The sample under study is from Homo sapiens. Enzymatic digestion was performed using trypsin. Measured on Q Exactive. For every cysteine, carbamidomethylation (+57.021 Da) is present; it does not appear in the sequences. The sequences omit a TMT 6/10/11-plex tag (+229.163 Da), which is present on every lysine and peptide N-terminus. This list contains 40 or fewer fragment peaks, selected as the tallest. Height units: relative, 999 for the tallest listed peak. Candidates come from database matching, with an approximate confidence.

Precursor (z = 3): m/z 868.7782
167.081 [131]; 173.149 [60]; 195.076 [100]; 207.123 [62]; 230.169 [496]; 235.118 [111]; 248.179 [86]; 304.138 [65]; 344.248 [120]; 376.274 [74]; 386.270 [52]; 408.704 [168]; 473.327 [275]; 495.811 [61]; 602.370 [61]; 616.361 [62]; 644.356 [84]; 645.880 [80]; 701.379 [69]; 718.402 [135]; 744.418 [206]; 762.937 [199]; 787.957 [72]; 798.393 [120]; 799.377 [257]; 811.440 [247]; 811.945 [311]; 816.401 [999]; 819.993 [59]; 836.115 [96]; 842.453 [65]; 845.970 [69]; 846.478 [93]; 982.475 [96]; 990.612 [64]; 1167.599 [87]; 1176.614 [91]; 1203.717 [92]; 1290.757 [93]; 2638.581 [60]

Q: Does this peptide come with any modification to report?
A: Yes - phosphorylation on S7.

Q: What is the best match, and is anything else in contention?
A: REEGDPS(ph)PHSGGVCKPK
Posterior probability: 0.99

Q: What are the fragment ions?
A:
207.123 int. PH-CO
230.169 cleaved tag
235.118 int. PH
376.274 y1
386.270 b1
408.704 b5 2+
473.327 y2
495.811 y4 2+
602.370 y7 2+
616.361 a3
644.356 b3
645.880 y8 2+
701.379 b4
762.937 y10 2+
798.393 b5-H2O
799.377 b5-NH3
816.401 b5
836.115 precursor-H3PO4 3+
845.970 y12-H3PO4 2+
846.478 y12-H3PO4 2+ iso1
982.475 b7-H3PO4
990.612 y4
1203.717 y7
1290.757 y8

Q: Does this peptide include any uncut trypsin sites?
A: Number missed: 1, directly after R1.

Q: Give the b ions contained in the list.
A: b1, b3, b4 and b5.

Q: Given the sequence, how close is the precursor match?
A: The calculated m/z equals 868.7785; accordingly, the error equals -0.3 ppm.